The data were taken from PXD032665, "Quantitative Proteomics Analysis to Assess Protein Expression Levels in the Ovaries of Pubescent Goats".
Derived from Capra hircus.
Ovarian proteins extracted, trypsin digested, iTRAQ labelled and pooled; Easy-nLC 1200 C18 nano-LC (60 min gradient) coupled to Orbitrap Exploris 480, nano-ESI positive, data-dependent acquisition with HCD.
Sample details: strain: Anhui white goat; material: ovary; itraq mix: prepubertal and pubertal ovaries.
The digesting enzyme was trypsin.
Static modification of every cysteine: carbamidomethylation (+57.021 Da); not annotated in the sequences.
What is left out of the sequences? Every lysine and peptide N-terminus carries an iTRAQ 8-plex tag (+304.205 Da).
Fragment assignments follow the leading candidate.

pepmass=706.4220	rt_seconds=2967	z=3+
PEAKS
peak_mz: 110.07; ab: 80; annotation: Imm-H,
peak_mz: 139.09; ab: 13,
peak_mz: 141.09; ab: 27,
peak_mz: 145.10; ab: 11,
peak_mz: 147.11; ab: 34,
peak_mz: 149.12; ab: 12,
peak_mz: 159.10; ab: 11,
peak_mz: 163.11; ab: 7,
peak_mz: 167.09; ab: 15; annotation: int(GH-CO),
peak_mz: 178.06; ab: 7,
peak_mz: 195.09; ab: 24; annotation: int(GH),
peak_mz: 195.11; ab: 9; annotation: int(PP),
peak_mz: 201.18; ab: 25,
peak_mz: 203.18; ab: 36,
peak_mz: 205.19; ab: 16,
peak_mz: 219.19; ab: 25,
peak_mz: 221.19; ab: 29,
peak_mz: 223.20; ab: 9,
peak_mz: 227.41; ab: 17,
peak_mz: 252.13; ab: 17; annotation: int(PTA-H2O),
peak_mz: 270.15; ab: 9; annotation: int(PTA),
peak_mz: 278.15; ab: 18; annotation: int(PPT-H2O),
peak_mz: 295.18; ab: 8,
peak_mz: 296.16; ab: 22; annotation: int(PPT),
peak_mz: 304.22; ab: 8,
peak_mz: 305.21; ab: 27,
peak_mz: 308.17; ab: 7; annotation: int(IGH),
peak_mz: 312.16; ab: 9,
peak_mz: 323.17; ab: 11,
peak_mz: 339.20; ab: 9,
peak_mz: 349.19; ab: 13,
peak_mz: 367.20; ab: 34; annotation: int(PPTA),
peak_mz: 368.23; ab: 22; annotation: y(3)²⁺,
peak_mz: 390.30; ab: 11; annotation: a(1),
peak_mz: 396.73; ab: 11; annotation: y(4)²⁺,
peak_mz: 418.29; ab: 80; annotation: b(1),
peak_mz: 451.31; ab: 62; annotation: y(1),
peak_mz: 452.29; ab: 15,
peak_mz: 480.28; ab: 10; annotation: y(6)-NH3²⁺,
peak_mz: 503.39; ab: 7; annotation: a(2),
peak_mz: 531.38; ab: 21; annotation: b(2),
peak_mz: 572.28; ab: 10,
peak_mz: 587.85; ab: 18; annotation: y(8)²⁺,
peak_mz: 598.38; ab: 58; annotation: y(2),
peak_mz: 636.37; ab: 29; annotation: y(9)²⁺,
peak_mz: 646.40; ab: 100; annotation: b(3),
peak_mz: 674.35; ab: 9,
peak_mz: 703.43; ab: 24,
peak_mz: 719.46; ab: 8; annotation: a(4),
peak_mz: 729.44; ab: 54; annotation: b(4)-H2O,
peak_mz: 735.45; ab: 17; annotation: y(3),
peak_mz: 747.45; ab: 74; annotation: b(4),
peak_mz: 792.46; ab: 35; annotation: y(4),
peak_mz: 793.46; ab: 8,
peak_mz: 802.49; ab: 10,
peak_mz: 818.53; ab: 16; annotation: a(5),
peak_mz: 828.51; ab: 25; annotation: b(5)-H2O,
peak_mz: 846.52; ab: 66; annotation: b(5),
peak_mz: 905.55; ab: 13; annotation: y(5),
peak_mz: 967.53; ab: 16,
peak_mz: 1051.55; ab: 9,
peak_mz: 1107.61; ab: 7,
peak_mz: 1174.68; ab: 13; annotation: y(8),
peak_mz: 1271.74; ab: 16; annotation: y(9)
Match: LLDTVPPTAIGHFK
Match confidence: near certain
Molecular formula: C85[13C]14H161N23[15N]2O25
Error: -3.0 ppm
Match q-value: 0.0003
Taxon: Capra hircus
Neutral mass: 2116.244 Da
Stretches of unproven order: P7-A9